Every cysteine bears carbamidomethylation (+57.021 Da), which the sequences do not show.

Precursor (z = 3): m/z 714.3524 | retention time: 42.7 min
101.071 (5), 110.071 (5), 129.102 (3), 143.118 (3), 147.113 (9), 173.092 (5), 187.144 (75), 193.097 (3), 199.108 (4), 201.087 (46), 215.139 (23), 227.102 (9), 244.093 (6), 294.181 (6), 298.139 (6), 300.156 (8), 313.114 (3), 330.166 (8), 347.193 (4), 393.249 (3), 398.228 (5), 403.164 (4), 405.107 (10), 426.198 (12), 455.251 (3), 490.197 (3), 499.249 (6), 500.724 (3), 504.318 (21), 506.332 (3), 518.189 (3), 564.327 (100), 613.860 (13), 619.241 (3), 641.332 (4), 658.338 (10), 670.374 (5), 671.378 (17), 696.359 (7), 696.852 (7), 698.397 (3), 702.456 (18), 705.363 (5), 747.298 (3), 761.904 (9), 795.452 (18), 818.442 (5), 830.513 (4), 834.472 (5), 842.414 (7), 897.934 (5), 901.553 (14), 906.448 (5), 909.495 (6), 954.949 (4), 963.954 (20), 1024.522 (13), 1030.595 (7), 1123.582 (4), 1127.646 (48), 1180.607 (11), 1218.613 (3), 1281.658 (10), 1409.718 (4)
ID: TLDQ(deam)CIQTGVDNPGHPFIK
Estimated confidence: 0.98
Competing matches: -
Modified residues: deamidation on Q4; Calculated monoisotopic mass: 2140.0259 Da; Bond coverage: 13 of 18; Residues whose order the peaks leave open: T1-L2, Q4-C5, G14-H15, P16-I18
Assigned peaks: Q immonium 101.07 | H immonium 110.07 | y1-H2O 129.10 | y1 147.11 | a2 187.14 | b2 215.14 | b3 330.17 | y7^2 398.23 | int Q(deam)CI 403.16 | int DQ(deam)C 405.11 | int VDNP 426.20 | y8^2 455.25 | y4 504.32 | int LDQ(deam)C 518.19 | b5 619.24 | y12^2 641.33 | y13-H2O^2 696.36 | y13-NH3^2 696.85 | y6 698.40 | y13^2 705.36 | y14^2 761.90 | y7 795.45 | y16-NH3^2 897.93 | y16^2 906.45 | y8 909.50 | y17-H2O^2 954.95 | y17^2 963.95 | y9 1024.52 | y10 1123.58 | y11 1180.61 | y12 1281.66 | y13 1409.72

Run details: In terms of species, the sample is from Homo sapiens. Recorded for this sample: clinical group: histologically normal; time: adult; material: heart; extract: basic reversed-phase peptide fractionation; method: basic reversed-phase fractionation, LTQ Orbitrap Velos; fraction: 10. These are HCD spectra.